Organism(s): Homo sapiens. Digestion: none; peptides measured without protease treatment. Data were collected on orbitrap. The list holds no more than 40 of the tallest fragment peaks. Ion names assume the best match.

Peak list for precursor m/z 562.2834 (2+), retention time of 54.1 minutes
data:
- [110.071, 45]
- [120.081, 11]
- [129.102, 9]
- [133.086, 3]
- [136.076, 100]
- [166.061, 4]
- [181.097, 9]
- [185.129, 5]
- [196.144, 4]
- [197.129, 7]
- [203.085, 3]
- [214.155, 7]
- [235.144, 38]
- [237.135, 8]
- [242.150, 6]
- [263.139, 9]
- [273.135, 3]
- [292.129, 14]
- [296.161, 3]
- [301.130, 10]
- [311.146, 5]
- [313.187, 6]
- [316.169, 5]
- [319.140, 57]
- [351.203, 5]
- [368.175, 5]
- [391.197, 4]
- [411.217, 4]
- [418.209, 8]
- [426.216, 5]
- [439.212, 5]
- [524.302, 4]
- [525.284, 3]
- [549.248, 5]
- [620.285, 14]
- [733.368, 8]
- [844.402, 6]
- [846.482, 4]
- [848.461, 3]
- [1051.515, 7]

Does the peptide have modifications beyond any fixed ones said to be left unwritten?
Modifications to report: none.

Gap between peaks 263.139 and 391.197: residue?
Delta = 128.058; match: glutamine (Q) (residue mass 128.059).

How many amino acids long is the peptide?
9 residues.

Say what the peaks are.
319.140,y2
418.209,y3
549.248,y4
620.285,y5
733.368,y6
263.139,b2
391.197,b3
301.130,y2-H2O
844.402,y7-NH3
235.144,a2
185.129,internal-IA
203.085,internal-AM
214.155,internal-QI-CO
237.135,internal-VH
242.150,internal-QI
292.129,internal-YQ
313.187,internal-QIA
316.169,internal-IAM
368.175,internal-MVH
439.212,internal-AMVH
110.071,immonium H
136.076,immonium Y

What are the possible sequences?
1. VYQIAMVHY 0.99

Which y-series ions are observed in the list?
y2, y3, y4, y5 and y6.

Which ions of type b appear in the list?
b2 and b3.

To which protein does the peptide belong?
Inosine-5'-monophosphate dehydrogenase 1 (IMPDH1, P20839), residues 281 to 289.